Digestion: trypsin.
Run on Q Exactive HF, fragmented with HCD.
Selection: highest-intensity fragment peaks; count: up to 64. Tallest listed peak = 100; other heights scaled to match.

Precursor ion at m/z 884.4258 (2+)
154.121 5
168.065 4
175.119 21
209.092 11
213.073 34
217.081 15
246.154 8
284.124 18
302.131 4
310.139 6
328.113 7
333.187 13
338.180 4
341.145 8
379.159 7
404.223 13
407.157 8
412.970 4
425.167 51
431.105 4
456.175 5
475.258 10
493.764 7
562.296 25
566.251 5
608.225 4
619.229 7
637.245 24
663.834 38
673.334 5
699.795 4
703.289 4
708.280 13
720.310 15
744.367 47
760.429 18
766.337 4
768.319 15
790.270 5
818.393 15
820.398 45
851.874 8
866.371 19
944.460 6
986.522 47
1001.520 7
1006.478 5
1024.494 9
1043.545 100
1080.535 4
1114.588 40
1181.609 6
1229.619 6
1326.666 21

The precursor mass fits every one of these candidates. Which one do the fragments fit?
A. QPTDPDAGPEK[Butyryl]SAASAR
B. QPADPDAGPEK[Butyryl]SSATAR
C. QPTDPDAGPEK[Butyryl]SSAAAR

A = QPTDPDAGPEK[Butyryl]SAASAR.

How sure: fairly confident, 90%
Peak assignments: 175.119 (y1+); 209.092 (b2-NH3+); 217.081 (int TD); 246.154 (y2+); 284.124 (int PDA); 310.139 (b3-NH3+); 328.113 (int DPD); 333.187 (y3+); 341.145 (int PDAG); 404.223 (y4+); 425.167 (b4-NH3+); 475.258 (y5+); 493.764 (y9++); 562.296 (y6+); 637.245 (b6-NH3+); 663.834 (y13++); 708.280 (b7-NH3+); 760.429 (y7+); 820.398 (y16++); 986.522 (y9+); 1043.545 (y10+); 1114.588 (y11+); 1229.619 (y12+); 1326.666 (y13+)